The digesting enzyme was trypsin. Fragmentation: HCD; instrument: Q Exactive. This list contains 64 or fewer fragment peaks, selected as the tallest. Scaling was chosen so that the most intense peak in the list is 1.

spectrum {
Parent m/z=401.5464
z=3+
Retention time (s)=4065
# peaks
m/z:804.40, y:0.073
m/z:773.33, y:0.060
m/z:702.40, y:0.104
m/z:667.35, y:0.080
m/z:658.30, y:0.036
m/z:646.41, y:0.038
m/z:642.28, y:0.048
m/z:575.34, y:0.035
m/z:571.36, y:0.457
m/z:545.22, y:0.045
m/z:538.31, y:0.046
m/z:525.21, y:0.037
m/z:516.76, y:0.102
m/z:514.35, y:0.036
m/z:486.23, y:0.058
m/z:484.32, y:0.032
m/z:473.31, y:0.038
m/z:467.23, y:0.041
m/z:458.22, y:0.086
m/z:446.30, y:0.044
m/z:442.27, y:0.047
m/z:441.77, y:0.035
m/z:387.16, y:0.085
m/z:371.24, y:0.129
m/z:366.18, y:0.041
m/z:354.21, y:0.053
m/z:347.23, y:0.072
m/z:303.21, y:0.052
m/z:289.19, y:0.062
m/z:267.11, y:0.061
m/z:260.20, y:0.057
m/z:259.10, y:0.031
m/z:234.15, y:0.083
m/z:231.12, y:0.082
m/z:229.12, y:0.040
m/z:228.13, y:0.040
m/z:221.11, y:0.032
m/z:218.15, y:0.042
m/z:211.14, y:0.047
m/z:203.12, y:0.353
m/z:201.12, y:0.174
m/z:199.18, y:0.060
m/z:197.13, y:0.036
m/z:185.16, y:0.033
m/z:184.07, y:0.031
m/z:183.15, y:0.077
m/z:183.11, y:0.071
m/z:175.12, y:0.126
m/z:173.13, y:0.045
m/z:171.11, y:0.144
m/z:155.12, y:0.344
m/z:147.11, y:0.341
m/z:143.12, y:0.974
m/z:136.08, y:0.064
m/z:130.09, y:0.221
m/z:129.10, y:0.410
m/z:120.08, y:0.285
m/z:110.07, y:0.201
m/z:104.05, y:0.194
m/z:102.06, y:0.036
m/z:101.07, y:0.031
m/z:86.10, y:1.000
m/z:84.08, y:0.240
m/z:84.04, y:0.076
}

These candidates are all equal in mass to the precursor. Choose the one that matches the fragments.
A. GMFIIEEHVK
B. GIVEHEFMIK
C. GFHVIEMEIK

B, that is, GIVEHEFMIK.

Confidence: 99%
Peak labels: y1 at 147.11; y2 at 260.20; y4 at 538.31; y5 at 667.35; y6 at 804.40; y7++ at 467.23; y8++ at 516.76; b2 at 171.11; y1-H2O at 129.10; y1-NH3 at 130.09; y7-H2O++ at 458.22; a2 at 143.12; int VE-CO at 201.12; int VE at 229.12; int EH at 267.11; int VEH at 366.18; int HEFM at 545.22; Imm-E-H2O at 84.04; Imm-K-NH3 at 84.08; Imm-L/I at 86.10; Imm-E at 102.06; Imm-M at 104.05; Imm-H at 110.07; Imm-F at 120.08